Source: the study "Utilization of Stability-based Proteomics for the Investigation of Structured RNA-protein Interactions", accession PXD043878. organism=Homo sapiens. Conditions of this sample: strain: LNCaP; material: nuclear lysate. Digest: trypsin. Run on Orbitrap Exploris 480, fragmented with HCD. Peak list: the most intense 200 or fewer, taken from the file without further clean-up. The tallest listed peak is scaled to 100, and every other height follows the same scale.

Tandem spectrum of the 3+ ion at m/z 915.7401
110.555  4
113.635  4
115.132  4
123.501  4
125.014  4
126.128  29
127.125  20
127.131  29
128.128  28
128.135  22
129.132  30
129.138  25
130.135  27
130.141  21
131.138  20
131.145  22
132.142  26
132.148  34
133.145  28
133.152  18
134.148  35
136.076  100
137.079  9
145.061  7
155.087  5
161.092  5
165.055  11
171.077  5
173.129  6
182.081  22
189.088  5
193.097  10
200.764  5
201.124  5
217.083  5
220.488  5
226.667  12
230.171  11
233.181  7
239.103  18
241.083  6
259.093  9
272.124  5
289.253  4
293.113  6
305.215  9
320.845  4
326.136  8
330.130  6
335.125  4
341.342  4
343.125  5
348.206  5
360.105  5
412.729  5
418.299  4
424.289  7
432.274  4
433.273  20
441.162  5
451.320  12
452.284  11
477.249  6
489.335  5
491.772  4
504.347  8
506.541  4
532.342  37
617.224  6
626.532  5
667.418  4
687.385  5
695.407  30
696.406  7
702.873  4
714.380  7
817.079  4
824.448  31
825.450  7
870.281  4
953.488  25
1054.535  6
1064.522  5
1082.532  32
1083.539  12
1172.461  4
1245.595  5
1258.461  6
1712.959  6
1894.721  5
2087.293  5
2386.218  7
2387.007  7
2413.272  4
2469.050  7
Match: (tmtpro)-QVYEEEYGSSLEDDVVGDTSGY [very likely]
PTMs: a TMTpro tag on the N-terminus
Elemental formula: C112[13C]7H174N24[15N]2O48
Precursor mass error: -6.0 ppm
Explained intensity: 76%
Backbone bonds with an ion: 10 of 21
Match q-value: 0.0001
Protein: Annexin A5 (ANXA5, P08758)
Protein positions: 127-148
Peptide ends: one end was not made by the enzyme
Residues whose order the peaks leave open: G8-T19
Fragment ions: [(126.128, "tag reporter"), (127.125, "tag reporter"), (127.131, "tag reporter"), (128.128, "tag reporter"), (128.135, "tag reporter"), (129.132, "tag reporter"), (129.138, "tag reporter"), (130.135, "tag reporter"), (130.141, "tag reporter"), (131.138, "tag reporter"), (131.145, "tag reporter"), (132.142, "tag reporter"), (132.148, "tag reporter"), (133.145, "tag reporter"), (133.152, "tag reporter"), (134.148, "tag reporter"), (136.076, "Y immonium"), (137.079, "Y immonium M+1"), (145.061, "int GS"), (161.092, "int TS-CO"), (171.077, "int TS-H2O"), (173.129, "int SL-CO"), (182.081, "y1"), (189.088, "int TS"), (201.124, "int SL"), (217.083, "int DT"), (239.103, "y2"), (241.083, "int EE-H2O"), (259.093, "int EE"), (272.124, "int VGD"), (293.113, "int YE"), (305.215, "cleaved tag"), (326.136, "y3"), (330.130, "int DDV"), (360.105, "int EDD"), (433.273, "b1"), (504.347, "a2"), (532.342, "b2"), (695.407, "b3"), (696.406, "b3 M+1"), (824.448, "b4"), (825.450, "b4 M+1"), (953.488, "b5"), (1054.535, "a6"), (1064.522, "b6-H2O"), (1082.532, "b6"), (1083.539, "b6 M+1"), (1245.595, "b7")]